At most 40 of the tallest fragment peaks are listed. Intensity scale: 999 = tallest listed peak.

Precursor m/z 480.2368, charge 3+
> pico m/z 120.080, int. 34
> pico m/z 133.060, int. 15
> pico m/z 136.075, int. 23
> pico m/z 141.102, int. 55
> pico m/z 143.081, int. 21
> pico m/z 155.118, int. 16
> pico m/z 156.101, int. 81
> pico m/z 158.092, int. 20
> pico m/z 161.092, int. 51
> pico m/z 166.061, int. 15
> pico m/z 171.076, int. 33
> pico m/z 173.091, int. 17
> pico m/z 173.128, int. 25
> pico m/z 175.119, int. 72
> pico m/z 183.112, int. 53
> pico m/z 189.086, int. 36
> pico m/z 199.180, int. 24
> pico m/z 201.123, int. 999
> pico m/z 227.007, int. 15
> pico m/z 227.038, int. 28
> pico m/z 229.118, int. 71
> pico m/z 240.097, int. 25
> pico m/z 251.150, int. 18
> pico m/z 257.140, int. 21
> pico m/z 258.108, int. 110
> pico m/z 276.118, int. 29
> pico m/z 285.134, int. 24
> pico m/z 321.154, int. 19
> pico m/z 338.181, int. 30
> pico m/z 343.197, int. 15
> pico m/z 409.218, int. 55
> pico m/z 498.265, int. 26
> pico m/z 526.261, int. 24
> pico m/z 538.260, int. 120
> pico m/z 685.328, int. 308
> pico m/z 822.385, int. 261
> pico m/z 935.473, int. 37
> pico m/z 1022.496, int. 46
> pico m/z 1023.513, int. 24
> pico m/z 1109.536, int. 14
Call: DITSSIHFEAYR 0.99
Modified residues: none; Chemical formula: C64H95N17O21; Calculated monoisotopic mass: 1437.6888 Da; Precursor mass error: -0.2 ppm; From protein: Septin-9 (SEPTIN9, Q9UHD8); Protein's organism: Homo sapiens
Peak labels: Imm-F = 120.080, Imm-Y = 136.075, y1-17 = 158.092, int(TS-28) = 161.092, int(TS-18) = 171.076, y1 = 175.119, int(TS) = 189.086, a2 = 201.123, b2 = 229.118, int(IH) = 251.150, int(HF-28) = 257.140, int(TSS-18) = 258.108, int(TSS) = 276.118, int(HF) = 285.134, y2-17 = 321.154, y2 = 338.181, y3 = 409.218, y4 = 538.260, y5 = 685.328, y6 = 822.385, y7 = 935.473, y8 = 1022.496, y9 = 1109.536

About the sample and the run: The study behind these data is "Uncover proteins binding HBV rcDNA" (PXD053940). Material from Homo sapiens was analysed. Experimental condition: strain: HepG2-NTCP-K7; material: cell extract; time: 5 min; extract: streptavidin bead pull-down, urea elution. Peptides were produced with trypsin as the protease. The fragmentation method was HCD, and the measurements were made on Orbitrap Exploris 480.